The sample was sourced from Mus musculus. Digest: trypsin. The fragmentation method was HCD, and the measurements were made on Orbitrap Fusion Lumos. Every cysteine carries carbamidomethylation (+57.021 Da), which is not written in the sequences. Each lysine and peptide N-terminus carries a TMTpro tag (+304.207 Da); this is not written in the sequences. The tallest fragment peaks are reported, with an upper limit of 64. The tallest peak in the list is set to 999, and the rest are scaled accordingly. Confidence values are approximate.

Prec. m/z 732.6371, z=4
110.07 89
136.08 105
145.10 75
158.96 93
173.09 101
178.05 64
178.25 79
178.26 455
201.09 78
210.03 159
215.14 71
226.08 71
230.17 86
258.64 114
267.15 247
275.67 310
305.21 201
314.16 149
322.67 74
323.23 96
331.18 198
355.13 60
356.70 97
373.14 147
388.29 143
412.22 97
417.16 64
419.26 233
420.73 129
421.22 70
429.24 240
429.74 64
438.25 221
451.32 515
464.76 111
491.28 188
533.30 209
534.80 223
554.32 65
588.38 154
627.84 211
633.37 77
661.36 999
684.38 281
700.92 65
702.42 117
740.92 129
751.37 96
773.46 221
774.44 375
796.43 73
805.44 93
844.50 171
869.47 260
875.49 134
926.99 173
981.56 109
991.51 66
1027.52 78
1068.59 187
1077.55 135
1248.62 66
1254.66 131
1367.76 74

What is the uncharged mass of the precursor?
In daltons, 2926.519, from (m/z − 1.00728) × 4.

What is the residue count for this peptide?
Length: 21 residues.

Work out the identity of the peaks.
110.07 [Imm-H], 145.10 [int. TA-CO], 173.09 [int. TA], 201.09 [int. AE], 215.14 [int. IT], 305.21 [intact tag], 373.14 [int. AEDG], 417.16 [int. TAED], 419.26 [b1], 451.32 [y1], 491.28 [y6 2+], 533.30 [b2], 534.80 [y7 2+], 588.38 [y2], 627.84 [y8 2+], 633.37 [a3], 661.36 [b3], 684.38 [y9 2+], 702.42 [y3], 740.92 [y10 2+], 773.46 [y4], 774.44 [b4], 796.43 [y11-H2O 2+], 805.44 [y11 2+], 844.50 [y5], 869.47 [y13 2+], 875.49 [b5], 926.99 [y14 2+], 981.56 [y6], 991.51 [y15 2+], 1068.59 [y7], 1077.55 [y17 2+], 1254.66 [y8], 1367.76 [y9]

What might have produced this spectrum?
  NNQITAEDGAEILWSHAANHK | near certain

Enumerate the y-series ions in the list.
y1, y2, y3, y4, y5, y6, y7, y8, y9, y10, y11, y13, y14, y15 and y17.

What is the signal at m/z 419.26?
Ion: b1. m/z: 419.26. Corresponds to the first residue (N), charge 1+.

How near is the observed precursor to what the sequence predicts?
Against the calculated m/z of 732.6368, the error is +0.4 ppm.